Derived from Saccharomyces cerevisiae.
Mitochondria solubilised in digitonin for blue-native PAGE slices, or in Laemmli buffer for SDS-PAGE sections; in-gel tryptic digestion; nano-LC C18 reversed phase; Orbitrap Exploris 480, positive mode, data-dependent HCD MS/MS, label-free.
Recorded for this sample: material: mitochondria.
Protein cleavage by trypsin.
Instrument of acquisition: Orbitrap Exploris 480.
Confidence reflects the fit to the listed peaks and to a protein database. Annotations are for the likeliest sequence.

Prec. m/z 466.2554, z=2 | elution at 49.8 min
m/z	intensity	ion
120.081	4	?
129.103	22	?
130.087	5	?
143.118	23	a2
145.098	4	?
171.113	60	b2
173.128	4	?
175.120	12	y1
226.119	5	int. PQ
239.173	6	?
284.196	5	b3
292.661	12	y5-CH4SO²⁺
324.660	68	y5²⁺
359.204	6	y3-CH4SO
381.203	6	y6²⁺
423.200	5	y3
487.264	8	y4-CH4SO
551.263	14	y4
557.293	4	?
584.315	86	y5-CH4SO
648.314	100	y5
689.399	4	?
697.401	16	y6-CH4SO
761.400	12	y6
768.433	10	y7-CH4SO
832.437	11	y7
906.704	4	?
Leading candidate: VALPQM[+15.9949]TR 99%
Modified residues: oxidation on M6 | Theoretical neutral mass: 930.4957 Da | Error: +0.6 ppm | Explained intensity: 89% | Bonds covered: 6 of 7 | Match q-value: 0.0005 | Order taken from the database: M6-T7